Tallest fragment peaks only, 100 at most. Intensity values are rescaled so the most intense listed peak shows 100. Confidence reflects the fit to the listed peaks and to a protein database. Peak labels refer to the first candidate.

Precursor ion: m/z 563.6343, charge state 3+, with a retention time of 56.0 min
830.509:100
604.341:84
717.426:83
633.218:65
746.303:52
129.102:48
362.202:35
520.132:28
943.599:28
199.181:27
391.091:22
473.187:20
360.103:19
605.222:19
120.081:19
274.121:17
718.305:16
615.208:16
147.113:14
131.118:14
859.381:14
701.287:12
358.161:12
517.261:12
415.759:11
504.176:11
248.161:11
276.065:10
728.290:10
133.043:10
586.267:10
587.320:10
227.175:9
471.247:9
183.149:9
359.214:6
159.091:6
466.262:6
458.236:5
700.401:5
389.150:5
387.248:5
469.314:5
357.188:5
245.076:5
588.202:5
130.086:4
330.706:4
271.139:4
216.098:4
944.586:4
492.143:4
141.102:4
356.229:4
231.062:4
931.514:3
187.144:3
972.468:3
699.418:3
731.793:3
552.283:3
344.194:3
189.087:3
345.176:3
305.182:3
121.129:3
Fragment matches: 129.102 = y1-H2O+, 130.086 = y1-NH3+, 133.043 = Imm-C(cam), 147.113 = y1+, 199.181 = internal-LI-CO, 216.098 = internal-NT, 227.175 = internal-LI, 231.062 = internal-DD, 245.076 = internal-DE, 248.161 = y2+, 274.121 = b2+, 276.065 = internal-C[+57.0215]D, 344.194 = y3-H2O+, 345.176 = y3-NH3+, 356.229 = internal-IK[+114.0429], 357.188 = internal-K[+114.0429]N, 358.161 = internal-DEL, 359.214 = y5++, 360.103 = internal-DDE, 362.202 = y3+, 389.150 = b3+, 391.091 = internal-C[+57.0215]DD, 415.759 = y6++, 458.236 = internal-K[+114.0429]NT, 469.314 = internal-LIK[+114.0429], 471.247 = internal-DELI, 473.187 = internal-DDEL, 504.176 = b4+, 520.132 = internal-C[+57.0215]DDE, 587.320 = y4-NH3+, 604.341 = y4+, 605.222 = a5+, 615.208 = b5-H2O+, 633.218 = b5+, 699.418 = y5-H2O+, 700.401 = y5-NH3+, 717.426 = y5+, 718.305 = a6+, 728.290 = b6-H2O+, 746.303 = b6+, 830.509 = y6+, 859.381 = b7+, 943.599 = y7+, 972.468 = b8+
Ranked matches:
- IC[+57.0215]DDELILIK[+114.0429]NTK (99%)
Molecular formula: C72H125N19O25S; Calculated monoisotopic mass: 1687.8815 Da; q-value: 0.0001; Organism: Mus musculus; Precursor neutral mass: 1687.881 Da

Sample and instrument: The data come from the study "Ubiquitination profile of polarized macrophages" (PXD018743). Derived from Mus musculus. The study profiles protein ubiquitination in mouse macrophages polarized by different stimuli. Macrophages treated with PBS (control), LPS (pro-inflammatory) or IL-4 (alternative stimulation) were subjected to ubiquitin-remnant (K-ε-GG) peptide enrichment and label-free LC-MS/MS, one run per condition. Urea lysis, DTT reduction, iodoacetamide alkylation, trypsin digestion, C18 desalting, K-ε-GG antibody enrichment (PTMScan); nanoLC on 30 cm C18 column, Q Exactive Plus data-dependent top 10, positive mode. The sample: material: macrophages; treatment: lipopolysaccharide; extract: K-ε-GG ubiquitin remnant peptide enrichment. enzyme=trypsin. Fragmentation technique: HCD.